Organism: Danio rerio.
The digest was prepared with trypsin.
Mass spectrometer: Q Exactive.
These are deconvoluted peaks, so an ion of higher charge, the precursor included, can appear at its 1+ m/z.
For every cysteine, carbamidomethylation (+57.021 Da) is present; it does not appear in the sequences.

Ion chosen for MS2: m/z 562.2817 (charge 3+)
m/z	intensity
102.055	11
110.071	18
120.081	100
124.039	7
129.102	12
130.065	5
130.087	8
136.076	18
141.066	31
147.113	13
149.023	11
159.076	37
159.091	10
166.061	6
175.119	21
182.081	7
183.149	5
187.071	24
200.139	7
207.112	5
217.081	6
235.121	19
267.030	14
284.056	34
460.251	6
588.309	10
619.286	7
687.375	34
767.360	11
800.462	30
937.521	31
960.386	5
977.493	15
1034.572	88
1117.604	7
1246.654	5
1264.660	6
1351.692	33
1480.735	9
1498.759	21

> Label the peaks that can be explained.
175.119 -> y1; 460.251 -> y4; 588.309 -> y5; 687.375 -> y6; 800.462 -> y7; 937.521 -> y8; 1034.572 -> y9; 1264.660 -> y11; 1351.692 -> y12; 1498.759 -> y13; 187.071 -> b2; 1117.604 -> y10-H2O; 1246.654 -> y11-H2O; 159.076 -> a2; 217.081 -> internal-SE; 235.121 -> internal-PH; 102.055 -> imm. E; 110.071 -> imm. H; 120.081 -> imm. F

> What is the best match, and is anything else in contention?
GEFSETPHIVQAVDR [very high]

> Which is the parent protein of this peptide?
Titin isoform X1 (ttn.2, A0AC58GHF7), residues 27032 to 27046.

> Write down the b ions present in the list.
b2.

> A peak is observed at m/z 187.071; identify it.
The ion at m/z 187.071 is b2, corresponding to the first 2 residues (GE), charge 1+.